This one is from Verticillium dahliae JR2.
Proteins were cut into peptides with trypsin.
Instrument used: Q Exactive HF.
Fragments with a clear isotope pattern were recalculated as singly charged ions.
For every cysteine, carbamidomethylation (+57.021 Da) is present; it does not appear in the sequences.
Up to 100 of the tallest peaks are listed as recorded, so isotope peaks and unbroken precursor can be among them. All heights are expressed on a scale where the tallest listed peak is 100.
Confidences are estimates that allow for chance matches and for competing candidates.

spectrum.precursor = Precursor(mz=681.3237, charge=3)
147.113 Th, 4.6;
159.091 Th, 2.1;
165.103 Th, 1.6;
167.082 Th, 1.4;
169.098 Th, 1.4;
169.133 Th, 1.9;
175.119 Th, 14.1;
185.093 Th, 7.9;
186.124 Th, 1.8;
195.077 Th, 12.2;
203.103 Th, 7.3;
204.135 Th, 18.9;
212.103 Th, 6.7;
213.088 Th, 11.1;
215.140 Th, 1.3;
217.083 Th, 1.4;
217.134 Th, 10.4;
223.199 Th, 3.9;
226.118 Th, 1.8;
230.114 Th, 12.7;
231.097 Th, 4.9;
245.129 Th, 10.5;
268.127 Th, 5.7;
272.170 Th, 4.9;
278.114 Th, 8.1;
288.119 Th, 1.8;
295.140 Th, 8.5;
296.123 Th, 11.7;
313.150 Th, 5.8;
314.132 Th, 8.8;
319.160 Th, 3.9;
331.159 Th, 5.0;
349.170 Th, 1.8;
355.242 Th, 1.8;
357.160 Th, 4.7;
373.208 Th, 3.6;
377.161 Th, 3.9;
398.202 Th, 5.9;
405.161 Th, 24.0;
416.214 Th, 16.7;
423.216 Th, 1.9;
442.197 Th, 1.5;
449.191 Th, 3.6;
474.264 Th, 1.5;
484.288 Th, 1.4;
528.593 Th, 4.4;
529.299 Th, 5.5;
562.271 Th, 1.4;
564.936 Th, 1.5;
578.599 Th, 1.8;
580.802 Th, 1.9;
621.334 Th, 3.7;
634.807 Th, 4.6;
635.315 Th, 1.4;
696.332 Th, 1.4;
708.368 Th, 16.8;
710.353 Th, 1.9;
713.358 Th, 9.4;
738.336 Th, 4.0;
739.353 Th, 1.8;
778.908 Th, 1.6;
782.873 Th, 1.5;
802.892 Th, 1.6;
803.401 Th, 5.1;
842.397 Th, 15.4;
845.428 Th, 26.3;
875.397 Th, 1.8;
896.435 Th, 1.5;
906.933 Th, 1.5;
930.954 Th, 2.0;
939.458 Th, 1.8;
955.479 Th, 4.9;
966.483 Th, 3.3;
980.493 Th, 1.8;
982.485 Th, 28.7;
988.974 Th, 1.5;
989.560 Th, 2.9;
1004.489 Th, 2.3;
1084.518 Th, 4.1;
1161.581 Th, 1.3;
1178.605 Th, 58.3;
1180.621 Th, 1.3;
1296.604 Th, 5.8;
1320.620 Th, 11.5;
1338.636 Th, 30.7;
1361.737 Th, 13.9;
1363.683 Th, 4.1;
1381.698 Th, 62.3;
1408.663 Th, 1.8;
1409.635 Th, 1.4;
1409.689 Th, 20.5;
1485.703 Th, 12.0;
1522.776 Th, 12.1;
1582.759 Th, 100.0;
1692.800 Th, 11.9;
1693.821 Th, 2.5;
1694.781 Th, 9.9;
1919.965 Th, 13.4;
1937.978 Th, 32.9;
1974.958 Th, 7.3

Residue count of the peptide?
It has 17 residues.

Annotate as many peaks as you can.
175.12: y1+ +R, 474.26: y4+ +LAD, 621.33: y5+ +F, 708.37: y6+ +S, 845.43: y7+ +H, 423.22: y7++, 982.49: y8+ +H, 1178.61: y10+ +PV, 1338.64: y11+ +C, 1485.70: y12+ +F, 1582.76: y13+ +P, 231.10: b2+ +ET, 1161.58: y10-NH3+, 580.80: y10-H2O++, 1320.62: y11-H2O+, 782.87: y13-H2O++, 1692.80: y14-H2O+, 213.09: b2-H2O+, 314.13: b3-H2O+, 442.20: b4-H2O+, 203.10: a2+, 212.10: int TQ-H2O, 217.13: int PF-CO, 226.12: int QP, 230.11: int TQ, 245.13: int PF, 313.15: int TTQ-H2O, 331.16: int TTQ, 357.16: int CPV, 405.16: int PFC, 738.34: int PFCPVH

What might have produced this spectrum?
ETTQPFCPVHHSFLADR, very high